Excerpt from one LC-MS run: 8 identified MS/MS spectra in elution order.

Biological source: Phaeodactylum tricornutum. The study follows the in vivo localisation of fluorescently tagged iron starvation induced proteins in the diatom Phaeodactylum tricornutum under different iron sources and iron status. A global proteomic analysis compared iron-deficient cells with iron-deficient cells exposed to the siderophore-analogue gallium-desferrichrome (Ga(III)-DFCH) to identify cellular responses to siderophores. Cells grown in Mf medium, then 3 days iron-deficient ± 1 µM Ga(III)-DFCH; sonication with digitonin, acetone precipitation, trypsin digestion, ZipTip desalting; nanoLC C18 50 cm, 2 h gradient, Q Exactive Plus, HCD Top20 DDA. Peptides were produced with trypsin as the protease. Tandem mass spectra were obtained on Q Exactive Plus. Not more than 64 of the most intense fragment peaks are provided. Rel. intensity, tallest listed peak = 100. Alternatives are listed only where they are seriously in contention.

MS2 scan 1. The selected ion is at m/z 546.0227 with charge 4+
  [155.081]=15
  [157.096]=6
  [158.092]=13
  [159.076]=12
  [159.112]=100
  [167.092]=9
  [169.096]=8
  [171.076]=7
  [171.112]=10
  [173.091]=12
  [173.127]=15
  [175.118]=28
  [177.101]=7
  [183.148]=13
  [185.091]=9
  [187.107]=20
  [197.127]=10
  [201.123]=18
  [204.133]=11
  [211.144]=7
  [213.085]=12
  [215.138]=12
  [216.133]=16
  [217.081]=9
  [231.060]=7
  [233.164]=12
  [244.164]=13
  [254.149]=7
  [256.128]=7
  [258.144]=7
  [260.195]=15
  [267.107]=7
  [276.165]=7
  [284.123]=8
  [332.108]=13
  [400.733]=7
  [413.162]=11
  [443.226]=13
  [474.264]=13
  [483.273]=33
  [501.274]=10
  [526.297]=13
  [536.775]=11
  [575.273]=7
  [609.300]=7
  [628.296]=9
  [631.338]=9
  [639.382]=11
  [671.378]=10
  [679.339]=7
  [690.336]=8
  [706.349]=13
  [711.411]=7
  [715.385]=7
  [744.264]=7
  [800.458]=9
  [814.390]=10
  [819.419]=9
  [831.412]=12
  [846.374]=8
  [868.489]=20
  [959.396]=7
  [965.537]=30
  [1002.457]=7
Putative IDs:
1. SVSKPDAETDDAPGTALHEIK (probable)
Backbone bonds with an ion: 7 of 20
Labelled peaks: 159.112 [a_2], 169.096 [b_2-H2O], 187.107 [b_2], 256.128 [b_3-H2O], 260.195 [y_2], 284.123 [int. PDA], 332.108 [int. TDD], 413.162 [int. PDAE], 474.264 [y_9-H2O++], 483.273 [y_9++], 526.297 [y_4], 639.382 [y_5], 814.390 [b_8], 868.489 [y_8], 965.537 [y_9]

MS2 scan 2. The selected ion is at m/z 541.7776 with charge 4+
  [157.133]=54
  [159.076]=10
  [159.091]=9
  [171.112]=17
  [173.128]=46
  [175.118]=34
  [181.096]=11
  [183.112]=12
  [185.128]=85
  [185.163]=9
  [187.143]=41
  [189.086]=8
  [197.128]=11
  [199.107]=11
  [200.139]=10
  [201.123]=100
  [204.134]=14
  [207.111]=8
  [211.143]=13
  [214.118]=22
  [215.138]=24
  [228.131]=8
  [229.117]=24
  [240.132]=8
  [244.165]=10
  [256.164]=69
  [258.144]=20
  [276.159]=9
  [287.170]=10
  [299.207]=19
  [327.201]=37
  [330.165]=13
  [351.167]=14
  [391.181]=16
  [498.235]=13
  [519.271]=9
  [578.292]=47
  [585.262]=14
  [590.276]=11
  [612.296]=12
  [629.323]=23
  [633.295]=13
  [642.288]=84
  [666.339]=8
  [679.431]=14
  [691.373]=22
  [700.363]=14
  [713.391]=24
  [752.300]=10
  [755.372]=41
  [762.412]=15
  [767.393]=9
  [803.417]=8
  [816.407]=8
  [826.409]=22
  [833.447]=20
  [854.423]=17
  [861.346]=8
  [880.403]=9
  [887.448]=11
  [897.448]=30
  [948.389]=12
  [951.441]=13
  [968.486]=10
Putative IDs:
1. KLDASNAATLDIAKVDM(ox)DEK (probable)
Backbone bonds with an ion: 9 of 19
Labelled peaks: 258.144 [b_5++], 276.159 [y_2], 391.181 [y_3], 590.276 [y_10++], 612.296 [b_6-NH3], 629.323 [b_6], 700.363 [b_7], 752.300 [y_6], 816.407 [y_15-H2O++], 854.423 [b_9-H2O], 880.403 [y_7], 887.448 [b_17++], 951.441 [y_8], 968.486 [b_10-NH3]

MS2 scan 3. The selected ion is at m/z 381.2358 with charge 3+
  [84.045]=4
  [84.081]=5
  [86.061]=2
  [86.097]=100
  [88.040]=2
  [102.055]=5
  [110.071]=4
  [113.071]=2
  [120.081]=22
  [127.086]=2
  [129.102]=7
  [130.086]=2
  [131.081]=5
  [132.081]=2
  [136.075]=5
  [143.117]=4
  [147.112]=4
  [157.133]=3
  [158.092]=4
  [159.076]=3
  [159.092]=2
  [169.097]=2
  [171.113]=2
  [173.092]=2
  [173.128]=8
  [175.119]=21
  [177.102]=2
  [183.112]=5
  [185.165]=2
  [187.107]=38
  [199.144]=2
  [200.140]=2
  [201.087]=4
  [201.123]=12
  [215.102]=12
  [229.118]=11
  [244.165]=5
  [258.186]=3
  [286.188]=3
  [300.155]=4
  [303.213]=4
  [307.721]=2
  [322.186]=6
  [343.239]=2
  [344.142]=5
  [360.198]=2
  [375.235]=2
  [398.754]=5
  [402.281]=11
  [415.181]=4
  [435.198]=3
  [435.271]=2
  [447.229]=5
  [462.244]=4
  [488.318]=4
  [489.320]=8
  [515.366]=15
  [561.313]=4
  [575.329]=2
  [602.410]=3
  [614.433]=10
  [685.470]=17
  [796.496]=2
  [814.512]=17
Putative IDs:
1. IDVEAVIVKR (secure)
Backbone bonds with an ion: 8 of 9
Labelled peaks: 84.045 [E-H2O immonium], 84.081 [K-NH3 immonium], 86.097 [L/I immonium], 88.040 [D immonium], 102.055 [E immonium], 143.117 [int. AV-CO], 158.092 [y_1-NH3], 171.113 [int. AV], 173.092 [int. EA-CO], 175.119 [y_1], 187.107 [int. DV-CO], 201.087 [int. EA], 201.123 [a_2], 215.102 [int. DV], 229.118 [b_2], 258.186 [y_4++], 286.188 [y_2-NH3], 300.155 [int. VEA], 303.213 [y_2], 307.721 [y_5++], 343.239 [y_6++], 344.142 [int. DVE], 375.235 [prec-H2O+++], 398.754 [y_7-H2O++], 402.281 [y_3], 415.181 [int. DVEA], 515.366 [y_4], 614.433 [y_5], 685.470 [y_6], 796.496 [y_7-H2O], 814.512 [y_7]

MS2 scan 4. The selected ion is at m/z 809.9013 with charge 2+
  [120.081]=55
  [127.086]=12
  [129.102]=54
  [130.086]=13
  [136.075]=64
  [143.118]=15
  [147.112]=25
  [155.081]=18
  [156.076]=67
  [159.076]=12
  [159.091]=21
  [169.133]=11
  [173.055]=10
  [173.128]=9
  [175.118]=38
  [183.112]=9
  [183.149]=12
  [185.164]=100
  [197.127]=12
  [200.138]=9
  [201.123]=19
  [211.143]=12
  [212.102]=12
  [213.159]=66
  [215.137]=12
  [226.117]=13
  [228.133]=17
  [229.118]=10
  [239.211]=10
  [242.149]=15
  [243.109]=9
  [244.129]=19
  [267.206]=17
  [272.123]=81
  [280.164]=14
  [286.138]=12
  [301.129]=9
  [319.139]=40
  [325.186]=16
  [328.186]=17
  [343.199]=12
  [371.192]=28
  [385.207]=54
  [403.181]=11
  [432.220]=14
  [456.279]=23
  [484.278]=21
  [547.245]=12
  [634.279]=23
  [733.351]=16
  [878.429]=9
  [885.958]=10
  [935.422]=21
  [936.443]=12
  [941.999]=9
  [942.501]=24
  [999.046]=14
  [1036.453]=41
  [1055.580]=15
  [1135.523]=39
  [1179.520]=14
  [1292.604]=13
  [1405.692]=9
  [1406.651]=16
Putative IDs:
1. LVDGVVTSDVSDLYH (secure)
Backbone bonds with an ion: 11 of 14
Labelled peaks: 136.075 [Y immonium], 156.076 [y_1], 173.055 [int. DG], 173.128 [int. VT-CO], 183.112 [int. VT-H2O], 185.164 [a_2], 201.123 [int. VT], 213.159 [b_2], 229.118 [int. DL], 272.123 [int. VDG], 301.129 [y_2-H2O], 319.139 [y_2], 328.186 [b_3], 371.192 [int. VDGV], 385.207 [b_4], 403.181 [int. VTSD], 432.220 [y_3], 456.279 [a_5], 484.278 [b_5], 547.245 [y_4], 634.279 [y_5], 733.351 [y_6], 1036.453 [y_9], 1135.523 [y_10], 1406.651 [y_13]

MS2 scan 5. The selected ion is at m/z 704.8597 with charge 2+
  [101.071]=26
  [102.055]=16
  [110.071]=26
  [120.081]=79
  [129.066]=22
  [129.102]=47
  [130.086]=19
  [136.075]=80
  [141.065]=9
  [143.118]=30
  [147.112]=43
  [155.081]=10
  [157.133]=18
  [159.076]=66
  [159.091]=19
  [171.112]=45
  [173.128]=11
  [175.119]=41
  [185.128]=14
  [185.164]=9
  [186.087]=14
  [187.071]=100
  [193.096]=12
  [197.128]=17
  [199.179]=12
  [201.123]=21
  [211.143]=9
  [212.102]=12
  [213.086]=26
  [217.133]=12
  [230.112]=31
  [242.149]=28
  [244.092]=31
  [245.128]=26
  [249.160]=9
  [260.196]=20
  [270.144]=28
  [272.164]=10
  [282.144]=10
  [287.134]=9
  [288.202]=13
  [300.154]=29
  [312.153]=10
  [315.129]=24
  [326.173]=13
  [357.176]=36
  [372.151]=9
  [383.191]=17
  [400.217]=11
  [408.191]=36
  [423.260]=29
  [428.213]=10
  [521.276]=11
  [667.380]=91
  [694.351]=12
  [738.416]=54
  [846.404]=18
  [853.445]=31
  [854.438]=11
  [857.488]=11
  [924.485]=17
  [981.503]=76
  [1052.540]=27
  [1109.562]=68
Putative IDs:
1. DALGAGADAPFYLK (secure)
Backbone bonds with an ion: 11 of 13
Labelled peaks: 101.071 [int. GA-CO], 120.081 [F immonium], 129.066 [int. GA], 129.102 [y_1-H2O], 130.086 [y_1-NH3], 136.075 [Y immonium], 143.118 [int. LG-CO], 147.112 [y_1], 157.133 [int. AL-CO], 159.076 [a_2], 171.112 [int. LG], 185.128 [int. AL], 186.087 [int. GAG], 187.071 [b_2], 217.133 [int. PF-CO], 242.149 [int. ALG], 244.092 [int. GAD], 245.128 [int. PF], 260.196 [y_2], 282.144 [b_3-H2O], 300.154 [b_3], 315.129 [int. AGAD], 357.176 [b_4], 400.217 [a_5], 408.191 [int. PFY], 423.260 [y_3], 428.213 [b_5], 521.276 [int. PFYL], 667.380 [y_5], 738.416 [y_6], 853.445 [y_7], 924.485 [y_8], 981.503 [y_9], 1052.540 [y_10], 1109.562 [y_11]

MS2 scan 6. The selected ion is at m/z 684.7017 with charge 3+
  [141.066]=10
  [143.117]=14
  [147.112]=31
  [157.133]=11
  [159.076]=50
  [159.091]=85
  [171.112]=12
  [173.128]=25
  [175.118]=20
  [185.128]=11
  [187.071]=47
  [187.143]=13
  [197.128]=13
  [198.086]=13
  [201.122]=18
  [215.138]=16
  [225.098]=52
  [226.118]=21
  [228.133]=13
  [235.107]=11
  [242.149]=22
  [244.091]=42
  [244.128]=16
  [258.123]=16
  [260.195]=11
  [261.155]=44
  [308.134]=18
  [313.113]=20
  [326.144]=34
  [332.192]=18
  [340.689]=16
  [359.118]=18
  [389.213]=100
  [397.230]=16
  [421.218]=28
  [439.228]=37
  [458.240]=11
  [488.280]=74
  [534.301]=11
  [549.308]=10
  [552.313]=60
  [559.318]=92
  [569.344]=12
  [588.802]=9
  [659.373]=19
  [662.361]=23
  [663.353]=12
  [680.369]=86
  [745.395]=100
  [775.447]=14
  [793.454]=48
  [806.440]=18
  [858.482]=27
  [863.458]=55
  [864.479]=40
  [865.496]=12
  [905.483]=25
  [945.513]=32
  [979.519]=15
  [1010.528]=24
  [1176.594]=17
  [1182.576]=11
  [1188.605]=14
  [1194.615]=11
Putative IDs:
1. SHTILQLADQSLWAVGANK (secure)
Backbone bonds with an ion: 17 of 18
Labelled peaks: 143.117 [int. AV-CO], 147.112 [y_1], 157.133 [int. LA-CO], 159.076 [int. AD-CO], 159.091 [W immonium], 171.112 [int. AV], 173.128 [int. SL-CO], 185.128 [int. LA], 187.071 [int. AD], 187.143 [int. TI-CO], 197.128 [int. TI-H2O], 201.122 [int. SL], 215.138 [int. TI], 225.098 [b_2], 228.133 [int. AVG], 242.149 [int. LQ], 244.091 [int. DQ], 244.128 [y_2-NH3], 258.123 [int. WA], 261.155 [y_2], 308.134 [b_3-H2O], 326.144 [b_3], 332.192 [y_3], 340.689 [b_6++], 389.213 [y_4], 397.230 [b_7++], 421.218 [b_4-H2O], 439.228 [b_4], 458.240 [int. SLWA], 488.280 [y_5], 534.301 [b_5-H2O], 552.313 [b_5], 559.318 [y_6], 588.802 [b_11-H2O++], 662.361 [b_6-H2O], 680.369 [b_6], 745.395 [y_7], 775.447 [b_7-H2O], 793.454 [b_7], 858.482 [y_8], 945.513 [y_9], 979.519 [b_9], 1176.594 [b_11-H2O], 1188.605 [y_11], 1194.615 [b_11]

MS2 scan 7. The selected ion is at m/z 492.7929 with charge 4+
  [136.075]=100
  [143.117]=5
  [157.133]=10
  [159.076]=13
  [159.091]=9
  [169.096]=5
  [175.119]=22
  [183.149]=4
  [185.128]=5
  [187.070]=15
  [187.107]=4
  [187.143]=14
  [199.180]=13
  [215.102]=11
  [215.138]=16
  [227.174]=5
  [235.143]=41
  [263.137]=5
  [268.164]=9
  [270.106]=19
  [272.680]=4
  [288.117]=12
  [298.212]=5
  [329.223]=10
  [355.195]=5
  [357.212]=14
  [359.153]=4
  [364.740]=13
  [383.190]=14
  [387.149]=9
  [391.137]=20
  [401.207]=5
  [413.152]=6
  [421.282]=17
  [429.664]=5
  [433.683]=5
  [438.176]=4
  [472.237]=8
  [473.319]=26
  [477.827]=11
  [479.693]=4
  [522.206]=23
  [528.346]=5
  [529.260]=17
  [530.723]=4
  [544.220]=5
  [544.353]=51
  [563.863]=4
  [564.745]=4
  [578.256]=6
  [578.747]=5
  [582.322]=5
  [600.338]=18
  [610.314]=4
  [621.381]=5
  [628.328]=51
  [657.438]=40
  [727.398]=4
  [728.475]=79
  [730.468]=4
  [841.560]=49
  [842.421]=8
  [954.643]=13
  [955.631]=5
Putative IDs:
1. KLDDGVVDATLLAIAGLKR (secure)
Backbone bonds with an ion: 14 of 18
Labelled peaks: 157.133 [int. LA-CO], 159.076 [int. DA-CO], 175.119 [y_1], 185.128 [int. LA], 187.070 [int. DA], 187.107 [int. VD-CO], 187.143 [int. TL-CO], 199.180 [int. LL-CO], 215.102 [int. VD], 215.138 [int. TL], 227.174 [int. LL], 270.106 [int. DAT-H2O], 272.680 [y_5++], 288.117 [int. DAT], 298.212 [int. LLA], 329.223 [y_6++], 355.195 [b_7-H2O++], 357.212 [b_3], 364.740 [y_7++], 387.149 [int. DDGV], 421.282 [y_8++], 472.237 [b_4], 473.319 [y_4], 477.827 [y_9++], 528.346 [y_10++], 529.260 [b_5], 544.353 [y_5], 563.863 [y_11++], 610.314 [b_6-H2O], 621.381 [y_12++], 628.328 [b_6], 657.438 [y_6], 727.398 [b_7], 728.475 [y_7], 841.560 [y_8], 842.421 [b_8], 954.643 [y_9]

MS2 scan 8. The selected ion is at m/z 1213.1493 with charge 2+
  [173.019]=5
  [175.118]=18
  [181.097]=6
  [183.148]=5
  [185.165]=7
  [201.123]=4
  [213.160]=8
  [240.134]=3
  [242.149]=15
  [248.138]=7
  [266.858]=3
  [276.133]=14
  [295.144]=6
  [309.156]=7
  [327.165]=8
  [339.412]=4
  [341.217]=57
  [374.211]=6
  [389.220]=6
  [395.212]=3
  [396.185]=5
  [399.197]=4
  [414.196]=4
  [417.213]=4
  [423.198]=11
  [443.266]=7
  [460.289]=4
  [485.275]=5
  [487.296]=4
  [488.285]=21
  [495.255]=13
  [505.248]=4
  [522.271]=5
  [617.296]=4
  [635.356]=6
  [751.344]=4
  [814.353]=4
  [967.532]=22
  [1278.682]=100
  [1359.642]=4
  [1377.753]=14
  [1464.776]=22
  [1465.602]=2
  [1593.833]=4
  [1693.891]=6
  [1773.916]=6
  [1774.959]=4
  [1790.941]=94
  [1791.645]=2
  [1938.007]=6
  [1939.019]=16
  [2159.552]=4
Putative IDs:
1. VIQFFPTQSVPVDVYAFIQAR (secure)
Backbone bonds with an ion: 12 of 20
Labelled peaks: 175.118 [y_1], 185.165 [a_2], 213.160 [b_2], 242.149 [int. IQ], 248.138 [int. QF-CO], 276.133 [int. QF], 295.144 [int. FF], 309.156 [int. PTQ-H2O], 327.165 [int. PTQ], 341.217 [b_3], 374.211 [y_3], 389.220 [int. IQF], 414.196 [int. PTQS], 423.198 [int. QFF], 460.289 [a_4], 487.296 [y_4], 488.285 [b_4], 635.356 [b_5], 967.532 [y_8], 1278.682 [y_11], 1377.753 [y_12], 1464.776 [y_13], 1693.891 [y_15], 1773.916 [b_16-H2O], 1790.941 [y_16], 1938.007 [y_17], 1939.019 [b_17]